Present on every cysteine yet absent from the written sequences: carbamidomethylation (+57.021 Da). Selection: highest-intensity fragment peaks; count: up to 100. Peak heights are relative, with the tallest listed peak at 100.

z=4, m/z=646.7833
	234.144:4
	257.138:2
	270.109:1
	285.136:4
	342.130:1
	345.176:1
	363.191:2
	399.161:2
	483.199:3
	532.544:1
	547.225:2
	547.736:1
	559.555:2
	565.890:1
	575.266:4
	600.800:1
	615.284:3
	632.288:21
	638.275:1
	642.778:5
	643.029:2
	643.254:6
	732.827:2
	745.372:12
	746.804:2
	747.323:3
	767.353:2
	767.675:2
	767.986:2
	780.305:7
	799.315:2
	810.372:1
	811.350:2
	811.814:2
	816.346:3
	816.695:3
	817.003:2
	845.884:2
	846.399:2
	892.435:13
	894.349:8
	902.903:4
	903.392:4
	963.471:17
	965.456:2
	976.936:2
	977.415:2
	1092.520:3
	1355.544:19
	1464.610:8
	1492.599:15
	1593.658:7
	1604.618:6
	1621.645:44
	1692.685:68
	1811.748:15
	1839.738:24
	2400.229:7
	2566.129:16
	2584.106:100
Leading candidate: HFDGGEHNAQFDHEAFLGPDESK
Probability: 99%
Other contenders: -
PTMs: none
Molecular formula: C113H154N32O39
Theoretical neutral mass: 2583.1051 Da
Bond coverage: 16 of 22
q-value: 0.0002
Protein match: Reticulocalbin-3 (scf, Q9W0H8)
Residues the ladder does not order: D3-E6, F11-D12, P19-D20, S22-K23
Ion assignments: 2584.106 precursor | 1692.685 b_15 | 1621.645 b_14 | 1839.738 b_16 | 632.288 y_6 | 1355.544 b_12 | 963.471 y_9 | 1811.748 a_16 | 1492.599 b_13 | 892.435 y_8 | 745.372 y_7 | 1464.610 a_13 | 894.349 b_8 | 780.305 b_7 | 1604.618 b_14-NH3 | 643.254 b_6 | 575.266 y_5 | 902.903 y_16^2 | 285.136 b_2 | 234.144 y_2 | 1092.520 y_10 | 816.346 y_22^3 | 615.284 y_11^2 | 483.199 b_9^2 | 746.804 b_13^2 | 547.225 b_10^2 | 257.138 a_2 | 363.191 y_3 | 976.936 b_17^2 | 845.884 y_15^2 | 810.372 y_14^2 | 270.109 internal GPD | 345.176 y_3-H2O | 342.130 internal PDE

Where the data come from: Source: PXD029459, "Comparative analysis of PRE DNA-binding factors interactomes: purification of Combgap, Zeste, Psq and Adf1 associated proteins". Organism: Drosophila melanogaster. The sample: strain: S2 cells; material: nuclear extract; extract: immunoprecipitation eluate. Peptides were generated by digestion with trypsin. Instrument of acquisition: Orbitrap Fusion Lumos.